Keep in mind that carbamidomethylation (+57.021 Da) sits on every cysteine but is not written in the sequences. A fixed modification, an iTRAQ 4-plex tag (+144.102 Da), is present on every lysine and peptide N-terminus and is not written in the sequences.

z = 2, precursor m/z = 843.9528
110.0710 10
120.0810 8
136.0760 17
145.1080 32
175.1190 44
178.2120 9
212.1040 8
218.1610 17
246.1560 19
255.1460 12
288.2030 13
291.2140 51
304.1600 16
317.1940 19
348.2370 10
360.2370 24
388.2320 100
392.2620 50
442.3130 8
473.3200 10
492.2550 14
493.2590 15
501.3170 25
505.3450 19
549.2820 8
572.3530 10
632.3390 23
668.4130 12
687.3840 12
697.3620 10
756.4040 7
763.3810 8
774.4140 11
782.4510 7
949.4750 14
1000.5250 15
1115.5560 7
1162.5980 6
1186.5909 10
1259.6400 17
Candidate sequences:
* TAAIAN[Deamidated]SMNYLTK [high]
PTMs: deamidation on N6
Theoretical neutral mass: 1685.8902 Da
Precursor error: +0.5 ppm
Matched intensity: 68%
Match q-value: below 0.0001
Organism: Mus musculus
Stretches of unproven order: none
What each peak is: imm(Y) at 136.0760; intact tag at 145.1080; a1+ at 218.1610; b1+ at 246.1560; y1+ at 291.2140; b2+ at 317.1940; a3+ at 360.2370; b3+ at 388.2320; y2+ at 392.2620; a4+ at 473.3200; y7-NH3++ at 492.2550; b4+ at 501.3170; y3+ at 505.3450; y8-H2O++ at 549.2820; b5+ at 572.3530; y4+ at 668.4130; b6+ at 687.3840; b7-H2O+ at 756.4040; b7+ at 774.4140; y5+ at 782.4510; y7+ at 1000.5250; y8+ at 1115.5560; y9+ at 1186.5909

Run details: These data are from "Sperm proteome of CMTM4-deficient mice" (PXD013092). Sample origin: Mus musculus. Experimental condition: material: sperm; itraq mix: Cmtm4 knockout and wild type. Cleavage enzyme: trypsin. The spectra were recorded on Q Exactive.